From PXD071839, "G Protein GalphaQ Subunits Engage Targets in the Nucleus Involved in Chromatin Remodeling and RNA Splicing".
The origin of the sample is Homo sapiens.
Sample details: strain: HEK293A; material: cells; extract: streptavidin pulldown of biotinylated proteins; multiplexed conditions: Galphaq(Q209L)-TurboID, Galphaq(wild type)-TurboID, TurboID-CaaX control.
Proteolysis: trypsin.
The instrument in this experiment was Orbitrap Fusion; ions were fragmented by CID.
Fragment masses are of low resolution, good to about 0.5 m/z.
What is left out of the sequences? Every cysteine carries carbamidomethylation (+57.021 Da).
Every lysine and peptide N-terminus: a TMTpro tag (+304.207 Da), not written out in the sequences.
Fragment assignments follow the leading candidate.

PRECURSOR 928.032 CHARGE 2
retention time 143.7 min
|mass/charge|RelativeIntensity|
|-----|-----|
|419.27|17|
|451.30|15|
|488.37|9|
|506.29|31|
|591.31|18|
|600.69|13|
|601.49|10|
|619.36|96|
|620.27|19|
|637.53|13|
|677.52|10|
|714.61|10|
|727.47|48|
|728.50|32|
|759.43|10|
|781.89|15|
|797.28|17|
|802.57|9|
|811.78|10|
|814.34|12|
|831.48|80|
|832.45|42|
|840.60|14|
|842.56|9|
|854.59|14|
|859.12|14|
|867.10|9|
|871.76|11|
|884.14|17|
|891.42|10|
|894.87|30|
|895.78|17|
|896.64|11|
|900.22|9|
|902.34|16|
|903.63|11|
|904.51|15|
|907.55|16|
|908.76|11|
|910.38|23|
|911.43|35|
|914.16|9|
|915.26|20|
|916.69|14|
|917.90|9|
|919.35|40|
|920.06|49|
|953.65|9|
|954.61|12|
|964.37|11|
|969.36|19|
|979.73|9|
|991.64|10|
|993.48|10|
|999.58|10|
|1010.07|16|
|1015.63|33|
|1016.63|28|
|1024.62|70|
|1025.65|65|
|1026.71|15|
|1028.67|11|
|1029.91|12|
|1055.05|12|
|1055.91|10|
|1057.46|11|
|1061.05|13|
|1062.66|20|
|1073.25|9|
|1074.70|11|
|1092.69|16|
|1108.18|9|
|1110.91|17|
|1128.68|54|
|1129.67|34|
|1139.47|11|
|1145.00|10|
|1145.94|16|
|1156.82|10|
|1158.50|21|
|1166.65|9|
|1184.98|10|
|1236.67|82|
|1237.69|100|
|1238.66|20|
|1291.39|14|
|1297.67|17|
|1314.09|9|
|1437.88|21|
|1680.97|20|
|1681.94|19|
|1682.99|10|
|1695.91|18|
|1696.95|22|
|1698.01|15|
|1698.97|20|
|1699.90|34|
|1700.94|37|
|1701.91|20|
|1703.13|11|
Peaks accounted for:
| m/z | ion |
|---|---|
| 727.47 | y(6) |
| 840.60 | y(7) |
| 953.65 | y(8) |
| 1024.62 | y(9) |
| 1236.67 | y(11) |
| 419.27 | b(1) |
| 506.29 | b(2) |
| 619.36 | b(3) |
| 831.48 | b(5) |
| 1015.63 | b(7) |
| 1128.68 | b(8) |
| 1680.97 | b(13) |
| 488.37 | b(2)-H2O |
| 591.31 | a(3) |
| 919.35 | p-H2O++ |
| 620.27 | b(3) 13C |
| 832.45 | b(5) 13C |
| 1129.67 | b(8) 13C |
| 1681.94 | b(13) 13C |
Best candidate: NSLPDALLPNLLDR (99%)
Mods: only the fixed ones | Chemical formula: C76[13C]7H140N20[15N]2O25 | Matched intensity: 35% | Backbone bonds with an ion: 8 of 13 | Species: Homo sapiens | Measured neutral mass: 1854.049 Da | Order not fixed by the main ion series: P4-D5, P9-D13